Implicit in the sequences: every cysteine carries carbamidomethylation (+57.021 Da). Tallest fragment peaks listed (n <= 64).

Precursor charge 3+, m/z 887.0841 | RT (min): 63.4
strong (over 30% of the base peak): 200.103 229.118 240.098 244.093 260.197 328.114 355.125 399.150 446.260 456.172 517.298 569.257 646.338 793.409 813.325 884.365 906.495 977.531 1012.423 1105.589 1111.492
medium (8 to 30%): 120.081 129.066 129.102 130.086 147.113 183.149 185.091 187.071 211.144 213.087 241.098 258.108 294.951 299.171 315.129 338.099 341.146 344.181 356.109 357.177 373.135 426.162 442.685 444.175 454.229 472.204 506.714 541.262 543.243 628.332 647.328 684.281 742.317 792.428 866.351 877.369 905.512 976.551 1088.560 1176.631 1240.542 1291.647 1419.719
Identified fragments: 120.081 F immonium, 129.066 internal AG, 129.102 y1-H2O, 130.086 y1-NH3, 147.113 y1, 185.091 a2, 187.071 internal DA, 200.103 internal AQ, 213.087 b2, 229.118 internal ID, 240.098 internal EQ-H2O, 244.093 internal QD, 258.108 internal EQ, 260.197 y2, 299.171 internal AQV, 315.129 internal QDA, 328.114 b3, 341.146 internal PDAG, 355.125 internal EQD-H2O, 357.177 internal QVE, 373.135 internal EQD, 399.150 b4, 444.175 internal DEAQ, 446.260 y4, 454.229 internal PDAGI, 456.172 b5, 472.204 internal VEQD, 517.298 y5, 541.262 a6, 569.257 b6, 628.332 y6-H2O, 646.338 y6, 684.281 b7, 793.409 y7, 813.325 b8, 866.351 b9-H2O, 884.365 b9, 906.495 y8, 977.531 y9, 1012.423 b10, 1088.560 y10-NH3, 1105.589 y10, 1111.492 b11, 1176.631 y11, 1240.542 b12, 1291.647 y12, 1419.719 y13
Proposed peptides:
1) DPDAGIDEAQVEQDAQALFQ[Deamidated]AGELK | 95%
Formula: C113H175N29O45
Calculated mass: 2658.2297 Da
Error: +0.3 ppm
Share of listed intensity explained: 85%
Organism: Homo sapiens
Observed mass: 2658.230 Da
Order not fixed by the main ion series: D1-P2, G22-E23

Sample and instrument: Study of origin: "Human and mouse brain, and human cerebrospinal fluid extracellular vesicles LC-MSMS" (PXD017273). The study's record names Homo sapiens and Mus musculus. Recorded for this sample: material: cerebrospinal fluid extracellular vesicles; extract: phosphatidylserine affinity capture (MagCapture), in-gel digestion. Digestion of the proteins employed trypsin. Instrument used: Q Exactive HF. Fragmentation used: HCD.